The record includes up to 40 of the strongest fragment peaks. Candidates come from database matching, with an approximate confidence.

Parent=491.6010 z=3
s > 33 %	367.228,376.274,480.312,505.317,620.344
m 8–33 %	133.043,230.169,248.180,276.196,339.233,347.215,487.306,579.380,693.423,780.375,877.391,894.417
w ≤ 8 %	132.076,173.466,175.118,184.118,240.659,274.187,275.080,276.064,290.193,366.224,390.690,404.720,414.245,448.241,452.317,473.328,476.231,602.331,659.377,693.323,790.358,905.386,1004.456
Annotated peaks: y1 (376.274) | y2 (505.317) | y3 (620.344) | y4 (780.375) | y4(2+) (390.690) | y5 (894.417) | b1 (367.228) | b1(2+) (184.118) | b2 (480.312) | b2(2+) (240.659) | b3 (579.380) | b3(2+) (290.193) | b4 (693.423) | b4(2+) (347.215) | y2-H2O (487.306) | y3-H2O (602.331) | y5-NH3 (877.391) | b6-NH3(2+) (476.231) | a1 (339.233) | a2 (452.317) | int. NC[Carbamidomethyl] (275.080) | int. C[Carbamidomethyl]D (276.064) | C(cam) immonium (133.043) | tag ion (230.169)
Likeliest peptide: [TMT6plex]-HIVNC[Carbamidomethyl]DEK[TMT6plex] 99%
Theoretical neutral mass: 1471.7859 Da; Backbone bonds with an ion: 7 of 7; Protein match: Uncharacterized protein (CTHT_0013540, G0S1G7); Species: Chaetomium thermophilum

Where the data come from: Sample from Thermochaetoides thermophila. Digestion was done with trypsin. Fragmentation by HCD; spectra measured on Q Exactive Plus.